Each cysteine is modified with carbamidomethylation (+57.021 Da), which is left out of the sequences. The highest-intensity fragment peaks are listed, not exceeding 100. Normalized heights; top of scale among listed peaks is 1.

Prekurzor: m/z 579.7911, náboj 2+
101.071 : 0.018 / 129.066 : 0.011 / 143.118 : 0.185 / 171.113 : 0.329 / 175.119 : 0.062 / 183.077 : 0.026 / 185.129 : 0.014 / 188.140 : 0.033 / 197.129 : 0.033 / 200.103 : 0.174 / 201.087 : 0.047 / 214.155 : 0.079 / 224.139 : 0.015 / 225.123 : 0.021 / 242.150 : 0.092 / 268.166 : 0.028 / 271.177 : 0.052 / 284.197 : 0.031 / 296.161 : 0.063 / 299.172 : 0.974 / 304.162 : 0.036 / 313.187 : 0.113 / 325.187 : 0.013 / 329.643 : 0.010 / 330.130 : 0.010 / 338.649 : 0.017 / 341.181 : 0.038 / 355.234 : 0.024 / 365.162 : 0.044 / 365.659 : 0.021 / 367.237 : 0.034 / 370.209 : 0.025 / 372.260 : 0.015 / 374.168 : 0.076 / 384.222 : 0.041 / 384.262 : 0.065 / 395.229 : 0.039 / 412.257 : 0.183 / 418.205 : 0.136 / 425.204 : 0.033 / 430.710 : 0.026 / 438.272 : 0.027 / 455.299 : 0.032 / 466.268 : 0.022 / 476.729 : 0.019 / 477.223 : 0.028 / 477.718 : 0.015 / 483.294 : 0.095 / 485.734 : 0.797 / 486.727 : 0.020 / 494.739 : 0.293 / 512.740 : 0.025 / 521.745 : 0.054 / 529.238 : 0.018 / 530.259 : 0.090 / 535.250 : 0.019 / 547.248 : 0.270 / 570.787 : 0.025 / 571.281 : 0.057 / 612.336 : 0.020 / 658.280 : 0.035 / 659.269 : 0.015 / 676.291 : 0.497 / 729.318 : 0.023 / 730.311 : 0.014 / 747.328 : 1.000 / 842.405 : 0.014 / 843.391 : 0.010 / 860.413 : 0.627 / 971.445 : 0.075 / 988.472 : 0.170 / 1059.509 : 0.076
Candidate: VAQLAEENER
Certainty: 0.99
Lower-ranked matches: none
PTMs: none | Explained intensity: 92% | Measured neutral mass: 1157.568 Da | Residues the ladder does not order: none
Explained peaks:
- 175.119: y1
- 304.162: y2
- 418.205: y3
- 547.248: y4
- 676.291: y5
- 338.649: y5++
- 747.328: y6
- 374.168: y6++
- 860.413: y7
- 430.710: y7++
- 988.472: y8
- 494.739: y8++
- 1059.509: y9
- 530.259: y9++
- 171.113: b2
- 299.172: b3
- 412.257: b4
- 483.294: b5
- 612.336: b6
- 529.238: y4-H2O
- 658.280: y5-H2O
- 659.269: y5-NH3
- 329.643: y5-H2O++
- 729.318: y6-H2O
- 365.162: y6-H2O++
- 842.405: y7-H2O
- 843.391: y7-NH3
- 971.445: y8-NH3
- 485.734: y8-H2O++
- 521.745: y9-NH3++
- 395.229: b4-NH3
- 466.268: b5-NH3
- 143.118: a2
- 271.177: a3
- 384.262: a4
- 455.299: a5
- 570.787: precursor-H2O++
- 571.281: precursor-NH3++
- 183.077: int. AE-H2O
- 185.129: int. LA
- 200.103: int. AQ
- 201.087: int. AE
- 214.155: int. QL-CO
- 242.150: int. QL
- 313.187: int. AQL
- 330.130: int. AEE
- 384.222: int. AQLA
- 101.071: imm. Q

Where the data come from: Experimental condition: run type: standard. Fragmentation was done with HCD. Material: synthetic peptides.